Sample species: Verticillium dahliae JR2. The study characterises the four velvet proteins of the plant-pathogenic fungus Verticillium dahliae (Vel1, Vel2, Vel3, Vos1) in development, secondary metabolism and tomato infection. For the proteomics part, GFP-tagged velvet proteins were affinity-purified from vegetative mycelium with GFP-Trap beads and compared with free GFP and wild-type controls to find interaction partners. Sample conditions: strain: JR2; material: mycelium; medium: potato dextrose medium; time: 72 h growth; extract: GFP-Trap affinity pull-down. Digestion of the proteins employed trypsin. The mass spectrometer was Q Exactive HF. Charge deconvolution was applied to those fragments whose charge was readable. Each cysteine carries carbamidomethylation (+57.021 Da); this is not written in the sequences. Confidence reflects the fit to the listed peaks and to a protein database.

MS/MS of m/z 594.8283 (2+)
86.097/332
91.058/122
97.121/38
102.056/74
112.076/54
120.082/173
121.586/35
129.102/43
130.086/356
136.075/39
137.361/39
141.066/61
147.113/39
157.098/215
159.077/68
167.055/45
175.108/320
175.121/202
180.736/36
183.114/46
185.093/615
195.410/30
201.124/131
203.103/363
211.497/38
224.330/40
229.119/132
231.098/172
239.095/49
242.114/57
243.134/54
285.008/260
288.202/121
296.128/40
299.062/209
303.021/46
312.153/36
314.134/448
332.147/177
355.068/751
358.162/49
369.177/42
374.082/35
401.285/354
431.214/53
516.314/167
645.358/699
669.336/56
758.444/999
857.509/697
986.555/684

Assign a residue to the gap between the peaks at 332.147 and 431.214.
The residue mass of valine (V) is 99.068, which matches the gap of 99.067.

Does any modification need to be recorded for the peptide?
No, there is none to report.

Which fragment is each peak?
175.121 → y1
288.202 → y2
401.285 → y3
516.314 → y4
645.358 → y5
758.444 → y6
857.509 → y7
986.555 → y8
203.103 → b2
332.147 → b3
431.214 → b4
185.093 → b2-H2O
314.134 → b3-H2O
175.108 → a2
201.124 → internal-EV-CO
229.119 → internal-EV
231.098 → internal-TE
243.134 → internal-IE
358.162 → internal-IED
86.097 → immonium L/I
102.056 → immonium E

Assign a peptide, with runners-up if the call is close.
TTEVIEDILR
Posterior probability: 99%

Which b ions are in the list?
b2, b3 and b4.

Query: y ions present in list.
y1, y2, y3, y4, y5, y6, y7 and y8.